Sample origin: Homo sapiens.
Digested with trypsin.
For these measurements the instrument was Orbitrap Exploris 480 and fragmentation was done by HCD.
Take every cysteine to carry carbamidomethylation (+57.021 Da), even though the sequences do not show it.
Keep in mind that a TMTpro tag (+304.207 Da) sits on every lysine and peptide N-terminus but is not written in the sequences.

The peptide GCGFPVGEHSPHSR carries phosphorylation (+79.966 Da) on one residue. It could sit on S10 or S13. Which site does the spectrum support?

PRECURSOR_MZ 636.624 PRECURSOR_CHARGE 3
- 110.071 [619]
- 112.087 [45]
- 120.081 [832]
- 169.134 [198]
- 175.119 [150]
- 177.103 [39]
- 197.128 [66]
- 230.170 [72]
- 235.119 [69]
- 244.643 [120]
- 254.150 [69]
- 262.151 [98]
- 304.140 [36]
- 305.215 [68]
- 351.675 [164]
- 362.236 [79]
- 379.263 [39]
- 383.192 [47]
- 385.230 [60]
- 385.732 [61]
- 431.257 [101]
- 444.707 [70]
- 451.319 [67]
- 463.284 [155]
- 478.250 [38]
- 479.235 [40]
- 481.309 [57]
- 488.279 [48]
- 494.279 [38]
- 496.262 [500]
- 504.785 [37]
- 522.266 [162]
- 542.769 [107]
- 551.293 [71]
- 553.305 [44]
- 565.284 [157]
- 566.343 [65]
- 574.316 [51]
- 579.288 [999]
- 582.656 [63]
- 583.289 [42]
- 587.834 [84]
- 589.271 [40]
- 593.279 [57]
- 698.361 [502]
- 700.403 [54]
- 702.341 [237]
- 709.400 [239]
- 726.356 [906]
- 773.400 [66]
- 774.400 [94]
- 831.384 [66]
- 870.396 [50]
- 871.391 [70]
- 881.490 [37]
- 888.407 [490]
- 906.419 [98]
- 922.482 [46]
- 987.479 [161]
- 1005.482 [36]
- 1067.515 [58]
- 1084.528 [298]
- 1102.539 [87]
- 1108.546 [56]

So it is S10: GCGFPVGEHS[Phospho]PHSR. Supporting ion data: y2 at 262.151 and y4 at 496.262. Fit: S10, not S13.

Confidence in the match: secure, 99%
Labelled peaks:
* 175.119 = y1 +R
* 262.151 = y2 +S
* 496.262 = y4 +PH
* 362.236 = b1 +G
* 522.266 = b2 +C
* 579.288 = b3 +G
* 726.356 = b4 +F
* 922.482 = b6 +PV
* 1108.546 = b8 +GE
* 478.250 = y4-H2O
* 479.235 = y4-NH3
* 565.284 = y5-H3PO4
* 702.341 = y6-H3PO4
* 351.675 = y6-H3PO4^2
* 831.384 = y7-H3PO4
* 888.407 = y8-H3PO4
* 444.707 = y8-H3PO4^2
* 987.479 = y9-H3PO4
* 1084.528 = y10-H3PO4
* 542.769 = y10-H3PO4^2
* 551.293 = a3
* 698.361 = a4
* 169.134 = internal PV-CO
* 197.128 = internal PV
* 235.119 = internal PH
* 254.150 = internal PVG
* 383.192 = internal PVGE
* 110.071 = H immonium
* 112.087 = R-NH3 immonium
* 120.081 = F immonium
* 305.215 = intact tag